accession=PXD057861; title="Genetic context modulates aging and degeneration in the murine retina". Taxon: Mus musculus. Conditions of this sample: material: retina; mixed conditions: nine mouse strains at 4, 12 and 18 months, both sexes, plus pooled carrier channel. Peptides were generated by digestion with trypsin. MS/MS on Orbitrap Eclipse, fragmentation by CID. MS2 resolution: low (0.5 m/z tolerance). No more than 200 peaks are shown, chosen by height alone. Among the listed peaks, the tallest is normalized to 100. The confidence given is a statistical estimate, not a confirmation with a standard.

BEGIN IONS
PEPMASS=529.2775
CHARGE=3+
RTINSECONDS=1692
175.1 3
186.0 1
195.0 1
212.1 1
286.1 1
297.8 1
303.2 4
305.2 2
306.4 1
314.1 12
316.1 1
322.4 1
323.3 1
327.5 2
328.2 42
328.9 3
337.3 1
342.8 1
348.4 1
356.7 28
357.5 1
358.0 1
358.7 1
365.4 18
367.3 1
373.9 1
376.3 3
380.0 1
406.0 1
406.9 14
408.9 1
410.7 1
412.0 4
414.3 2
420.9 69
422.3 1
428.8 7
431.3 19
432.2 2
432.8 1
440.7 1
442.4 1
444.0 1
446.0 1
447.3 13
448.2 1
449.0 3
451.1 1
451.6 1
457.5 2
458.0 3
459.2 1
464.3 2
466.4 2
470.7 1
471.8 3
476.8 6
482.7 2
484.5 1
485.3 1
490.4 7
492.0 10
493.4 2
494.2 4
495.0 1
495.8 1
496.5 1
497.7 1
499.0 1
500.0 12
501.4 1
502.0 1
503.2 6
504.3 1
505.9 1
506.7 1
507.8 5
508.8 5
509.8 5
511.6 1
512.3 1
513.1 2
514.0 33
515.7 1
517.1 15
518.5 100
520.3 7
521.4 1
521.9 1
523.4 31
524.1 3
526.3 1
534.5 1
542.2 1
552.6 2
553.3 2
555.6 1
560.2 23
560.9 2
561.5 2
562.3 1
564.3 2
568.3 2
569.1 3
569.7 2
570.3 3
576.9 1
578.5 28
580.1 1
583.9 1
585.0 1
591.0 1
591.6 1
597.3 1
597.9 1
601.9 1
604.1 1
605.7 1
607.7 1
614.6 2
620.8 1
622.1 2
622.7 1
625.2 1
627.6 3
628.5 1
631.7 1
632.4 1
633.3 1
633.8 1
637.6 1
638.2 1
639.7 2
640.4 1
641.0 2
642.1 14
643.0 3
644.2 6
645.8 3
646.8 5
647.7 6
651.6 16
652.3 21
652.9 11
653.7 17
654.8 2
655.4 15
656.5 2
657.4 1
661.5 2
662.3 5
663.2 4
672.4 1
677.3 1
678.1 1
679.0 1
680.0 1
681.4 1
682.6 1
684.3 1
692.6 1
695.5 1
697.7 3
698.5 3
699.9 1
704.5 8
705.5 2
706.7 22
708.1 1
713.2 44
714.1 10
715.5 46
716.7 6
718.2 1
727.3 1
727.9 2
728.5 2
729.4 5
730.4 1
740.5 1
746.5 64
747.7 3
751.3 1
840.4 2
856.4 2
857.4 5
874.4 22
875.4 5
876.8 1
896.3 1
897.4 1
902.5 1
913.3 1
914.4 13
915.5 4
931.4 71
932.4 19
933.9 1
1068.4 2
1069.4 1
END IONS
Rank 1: [+304.2071]-AAAHGQWEQQR 99%
PTMs: a TMTpro tag on the N-terminus | Formula: C62[13C]7H105N21[15N]2O20 | Bonds covered: 10 of 10 | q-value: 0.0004 | Taxon: Mus musculus | Observed mass: 1584.811 Da
Ions assigned:
y1: 175.1
y2: 303.2
b4^2: 328.2
b5^2: 356.7
b1: 376.3
b6^2: 420.9
y3: 431.3
y3 13C: 432.2
b2: 447.3
b2 13C: 448.2
y7^2: 466.4
a3: 490.4
b7^2: 514.0
b3: 518.5
precursor-H2O^3: 523.4
y4: 560.2
b8^2: 578.5
b9^2: 642.1
b4: 655.4
b4 13C: 656.5
b10^2: 706.7
y5: 746.5
b6: 840.4
y6: 874.4
y6 13C: 875.4
y7-NH3: 914.4
y7-NH3 13C: 915.5
y7: 931.4
y7 13C: 932.4
y8: 1068.4
y8 13C: 1069.4